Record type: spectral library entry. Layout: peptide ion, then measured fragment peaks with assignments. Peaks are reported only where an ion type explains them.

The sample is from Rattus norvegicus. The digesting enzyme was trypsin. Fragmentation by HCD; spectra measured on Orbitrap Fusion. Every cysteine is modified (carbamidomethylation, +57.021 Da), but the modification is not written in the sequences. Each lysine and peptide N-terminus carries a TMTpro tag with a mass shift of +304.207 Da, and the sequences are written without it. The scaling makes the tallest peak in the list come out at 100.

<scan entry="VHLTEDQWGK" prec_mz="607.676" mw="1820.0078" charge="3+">
<x>508.3415 541.3419 271.1747 404.2830 451.3201 500.2754 369.2353 378.2405 305.2147 694.4206 159.0918 327.7167 513.3469 654.4258 433.7566 442.7618 376.2881 339.2009 251.1504 805.4523 231.0978 564.3046 491.2700 346.1246 244.0931 626.4312 223.1556 999.5425 197.1285 215.1393</x>
<rel_int>100 83 81 74 64 39 35 32 31 31 27 21 17 16 15 15 14 13 13 12 11 11 10 8 7 7 7 6 5 4</rel_int>
<ann>"y2" "b2" "b2 2+" "b1" "y1" "b6 2+" "b4-H2O 2+" "b4 2+" "cleaved tag" "y3" "W immonium" "b3 2+" "a2" "b3" "b5-H2O 2+" "b5 2+" "a1" "y3-NH3 2+" "internal HL" "y4-NH3" "internal TE" "b7 2+" "b6-H2O 2+" "internal TED" "internal DQ" "a3" "internal HL-CO" "b6" "internal LT-H2O" "internal LT"</ann>
</scan>
Est. probability: 0.99

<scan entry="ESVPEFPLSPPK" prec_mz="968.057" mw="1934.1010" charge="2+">
<x>645.4250 620.3571 521.2887 451.3197 592.3621 548.3723 434.2568 732.4572 993.5205 846.4525 942.5934 602.3467 305.2142 227.1025 374.1709 503.2780 965.5255 298.1759 1315.7568 493.2939 406.2620 280.1654 1290.6887 818.4570 627.4144 1272.6776 120.0807 1089.6615 1203.6564 471.2233 584.3073 211.1440 671.3398 717.4097 185.0919 183.1491 714.4461 395.2282</x>
<rel_int>100 62 49 41 31 29 23 20 19 19 13 13 9 8 7 7 7 5 5 5 4 4 3 3 3 3 3 3 2 2 2 2 2 2 2 2 2 2</rel_int>
<ann>"y3" "b3" "b2" "y1" "a3" "y2" "b1" "y4" "b6" "b5" "y6" "b3-H2O" "cleaved tag" "internal PE" "internal PEF" "b2-H2O" "a6" "internal PLS" "y9" "a2" "a1" "internal PLS-H2O" "b9" "a5" "y3-H2O" "b9-H2O" "F immonium" "y7" "b8" "internal PEFP" "internal PEFPL" "internal PL" "internal PEFPLS" "b4" "internal SP" "internal PL-CO" "y4-H2O" "internal PLSP"</ann>
</scan>
Est. probability: 0.99